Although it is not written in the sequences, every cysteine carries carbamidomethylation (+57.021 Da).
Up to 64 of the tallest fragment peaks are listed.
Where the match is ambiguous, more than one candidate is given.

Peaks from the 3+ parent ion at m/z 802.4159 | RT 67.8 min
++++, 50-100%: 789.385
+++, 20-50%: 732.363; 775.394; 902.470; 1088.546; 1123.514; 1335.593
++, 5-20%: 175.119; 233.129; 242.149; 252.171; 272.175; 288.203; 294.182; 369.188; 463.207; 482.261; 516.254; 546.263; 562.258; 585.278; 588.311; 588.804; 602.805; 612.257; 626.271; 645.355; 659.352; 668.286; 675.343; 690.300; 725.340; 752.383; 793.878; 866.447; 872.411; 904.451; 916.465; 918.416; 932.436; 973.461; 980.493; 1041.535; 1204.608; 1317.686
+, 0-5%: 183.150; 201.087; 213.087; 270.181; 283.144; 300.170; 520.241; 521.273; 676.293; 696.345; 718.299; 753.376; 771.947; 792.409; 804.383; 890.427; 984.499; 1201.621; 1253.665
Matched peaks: [(175.12, "y1"), (183.15, "a2"), (201.09, "int AE"), (272.18, "int IW-CO"), (288.20, "y2"), (300.17, "int IW"), (521.27, "b10^2"), (588.31, "y5"), (602.81, "b11^2"), (659.35, "b12^2"), (675.34, "y6"), (732.36, "y7"), (752.38, "b13^2"), (789.39, "y8"), (902.47, "y9"), (1041.54, "b10"), (1088.55, "y10"), (1201.62, "y11"), (1204.61, "b11"), (1317.69, "b12")]
Proposed peptide: LPQGGKIM(+15.99)AEYIWIGGSGQDLR
Estimated probability: 0.90
Chemical formula: C107H169N29O32S | Explained intensity: 47% | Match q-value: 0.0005 | Taxon: Ectocarpus siliculosus | Observed mass: 2404.226 Da | Order not fixed by the main ion series: L1-E10, G18-D20

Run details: Sample source (organism): Ectocarpus siliculosus. Sample details: strain: Ec32; material: histones from isolated nuclei; extract: acid-extracted histones, SDS-PAGE gel band, protease digest. Protease for the digest: trypsin. Instrument = Q Exactive HF-X; fragmentation = HCD.